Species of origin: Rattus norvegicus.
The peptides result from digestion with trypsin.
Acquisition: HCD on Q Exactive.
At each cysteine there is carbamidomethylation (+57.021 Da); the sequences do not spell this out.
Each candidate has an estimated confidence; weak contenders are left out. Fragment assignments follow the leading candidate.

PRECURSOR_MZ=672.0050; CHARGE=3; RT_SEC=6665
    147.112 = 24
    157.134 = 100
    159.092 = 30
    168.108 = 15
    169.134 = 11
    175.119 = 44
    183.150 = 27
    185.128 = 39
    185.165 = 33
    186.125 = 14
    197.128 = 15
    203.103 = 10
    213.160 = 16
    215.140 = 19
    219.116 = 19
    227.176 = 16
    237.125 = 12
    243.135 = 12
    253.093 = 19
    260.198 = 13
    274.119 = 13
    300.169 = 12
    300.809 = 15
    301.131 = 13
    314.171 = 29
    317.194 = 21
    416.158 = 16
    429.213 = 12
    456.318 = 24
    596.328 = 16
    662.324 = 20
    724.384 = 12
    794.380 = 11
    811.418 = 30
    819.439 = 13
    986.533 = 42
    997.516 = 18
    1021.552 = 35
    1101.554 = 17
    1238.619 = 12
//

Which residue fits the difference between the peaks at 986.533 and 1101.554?
The two peaks differ by 115.021; this matches aspartate (D), residue mass 115.027.

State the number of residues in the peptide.
17 amino acid residues.

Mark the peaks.
147.112  y1+
260.198  y2+
456.318  y4+
986.533  y9+
1101.554  y10+
1238.619  y11+
794.380  y13++
185.128  b2+
314.171  b3+
157.134  a2+
416.158  int YHD
429.213  int ELW
159.092  imm W

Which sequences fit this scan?
AIELWYHDPACTTPVLK
Match probability: 90%

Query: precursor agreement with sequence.
Referenced to the computed m/z of 672.0083, the error is -4.9 ppm.

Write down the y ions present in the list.
y1, y2, y4, y9, y10, y11 and y13.

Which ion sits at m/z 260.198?
The m/z 260.198 peak is y2+, meaning the last 2 residues (LK), charge 1+.

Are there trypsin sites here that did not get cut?
Missed cleavages: none.